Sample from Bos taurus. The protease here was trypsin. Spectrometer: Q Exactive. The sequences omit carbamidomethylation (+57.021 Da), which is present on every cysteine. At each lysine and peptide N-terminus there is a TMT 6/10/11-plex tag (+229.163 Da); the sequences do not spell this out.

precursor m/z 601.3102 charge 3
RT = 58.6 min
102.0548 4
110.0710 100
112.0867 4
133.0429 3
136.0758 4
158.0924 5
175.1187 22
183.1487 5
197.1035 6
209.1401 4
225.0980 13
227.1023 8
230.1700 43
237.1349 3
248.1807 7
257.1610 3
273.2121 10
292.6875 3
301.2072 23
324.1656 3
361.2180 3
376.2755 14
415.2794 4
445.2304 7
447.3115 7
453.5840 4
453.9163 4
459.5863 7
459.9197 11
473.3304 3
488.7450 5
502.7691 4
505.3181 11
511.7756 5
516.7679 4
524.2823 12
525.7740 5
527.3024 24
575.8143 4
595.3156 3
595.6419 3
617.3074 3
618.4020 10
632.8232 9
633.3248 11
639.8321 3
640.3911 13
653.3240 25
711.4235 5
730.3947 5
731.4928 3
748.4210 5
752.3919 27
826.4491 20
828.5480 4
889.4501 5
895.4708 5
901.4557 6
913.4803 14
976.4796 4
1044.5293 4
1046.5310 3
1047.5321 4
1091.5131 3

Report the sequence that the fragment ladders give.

The 3+ precursor ion, m/z 601.3102, has neutral mass 1800.909 Da.

The y ions, taken from the C-terminus, build up from water plus a proton (19.018):
y1 175.1187: +156.1009 = R
y ion 361.2180: +186.0993 = a gap that may be W, or S + V (this step gives no order)
y ion 524.2823: +163.0643 = Y
y ion 653.3240: +129.0417 = E
y ion 752.3919: +99.0679 = V
y ion 889.4501: +137.0582 = H
y ion 976.4796: +87.0295 = S
y ion 1091.5131: +115.0335 = possibly D
The whole peptide (MH+) lies 710.40 above the last y ion, matching a gap of unknown composition

b ladder as read from the N-terminus, with a proton (1.007) as the base:
b1 301.2072: +300.1999 = A with the terminal +229.16
b3 527.3024: +226.0952 = a gap that may be E + P (this step gives no order)
b4 640.3911: +113.0887 = L/I
b5 711.4235: +71.0324 = A
b6 826.4491: +115.0256 = possibly D
b7 913.4803: +87.0312 = S

Sequence with mass gaps: A[gap 226.0952]LA[gap 115.0256]SHVEY[gap 186.0993]R. L is written for L/I.

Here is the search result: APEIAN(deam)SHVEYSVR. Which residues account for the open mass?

Gap 226.0952 -> PE (226.095)
Gap 115.0256 -> N(deam) (115.027)
Gap 186.0993 -> SV (186.100)
Whole peptide: calculated 1800.921 Da, measured 1800.909.

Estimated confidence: probable
Labelled peaks:
* 175.12 = y1
* 361.22 = y3
* 524.28 = y4
* 653.32 = y5
* 752.39 = y6
* 889.45 = y7
* 445.23 = y7²⁺
* 976.48 = y8
* 488.75 = y8²⁺
* 1091.51 = y9
* 301.21 = b1
* 527.30 = b3
* 640.39 = b4
* 711.42 = b5
* 826.45 = b6
* 913.48 = b7
* 525.77 = b8²⁺
* 639.83 = b10²⁺
* 158.09 = y1-NH3
* 257.16 = y2-NH3
* 895.47 = b7-H2O
* 516.77 = b8-H2O²⁺
* 273.21 = a1
* 595.32 = precursor-H2O³⁺
* 595.64 = precursor-NH3³⁺
* 197.10 = int. SH-CO
* 209.14 = int. HV-CO
* 225.10 = int. SH
* 227.10 = int. PE
* 237.13 = int. HV
* 324.17 = int. SHV
* 102.05 = Imm-E
* 110.07 = Imm-H
* 112.09 = Imm-R-NH3
* 136.08 = Imm-Y
* 230.17 = intact tag